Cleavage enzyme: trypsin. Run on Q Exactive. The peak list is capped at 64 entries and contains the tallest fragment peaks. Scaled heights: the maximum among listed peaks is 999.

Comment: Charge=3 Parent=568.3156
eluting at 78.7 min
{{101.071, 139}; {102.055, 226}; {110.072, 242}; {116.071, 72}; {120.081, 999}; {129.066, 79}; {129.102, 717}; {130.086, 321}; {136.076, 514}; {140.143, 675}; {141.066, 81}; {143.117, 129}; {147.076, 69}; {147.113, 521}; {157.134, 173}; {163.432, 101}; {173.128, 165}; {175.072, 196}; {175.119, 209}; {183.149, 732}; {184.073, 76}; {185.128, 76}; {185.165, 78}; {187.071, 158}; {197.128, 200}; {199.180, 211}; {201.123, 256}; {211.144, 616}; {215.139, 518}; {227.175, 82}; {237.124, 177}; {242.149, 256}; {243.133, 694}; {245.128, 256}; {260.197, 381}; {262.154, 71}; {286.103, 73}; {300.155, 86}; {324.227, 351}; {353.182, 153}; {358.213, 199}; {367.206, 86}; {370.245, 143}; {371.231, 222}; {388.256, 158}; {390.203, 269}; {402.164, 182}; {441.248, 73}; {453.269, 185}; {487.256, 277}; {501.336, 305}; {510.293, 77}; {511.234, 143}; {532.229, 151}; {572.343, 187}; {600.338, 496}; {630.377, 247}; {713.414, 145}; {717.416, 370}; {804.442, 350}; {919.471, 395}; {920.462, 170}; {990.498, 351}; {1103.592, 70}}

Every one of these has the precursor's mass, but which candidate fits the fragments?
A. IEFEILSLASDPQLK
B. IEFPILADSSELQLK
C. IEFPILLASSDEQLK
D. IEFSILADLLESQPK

B, peptide IEFPILADSSELQLK. Number of matched b and y ions: 7 for A, 15 for B, 10 for C and 3 for D.

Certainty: very strong
Marked peaks:
120.081 immonium F
183.149 internal-PI-CO
129.102 y1-H2O
243.133 b2
211.144 internal-PI
147.113 y1
215.139 a2
600.338 b5
919.471 y8
260.197 y2
717.416 y6
990.498 y9
324.227 internal-PIL
804.442 y7
130.086 y1-NH3
501.336 y4
487.256 b4
390.203 b3
242.149 internal-LQ
245.128 internal-FP
630.377 y5
102.055 immonium E
371.231 y3-NH3
199.180 internal-IL-CO
358.213 internal-FPI
175.072 internal-SS
572.343 a5
157.134 internal-LA-CO
187.071 internal-AD
388.256 y3
713.414 b6
370.245 y3-H2O
101.071 immonium Q
300.155 internal-LAD
227.175 internal-IL
510.293 internal-PILAD
185.128 internal-LA
1103.592 y10
147.076 internal-SS-CO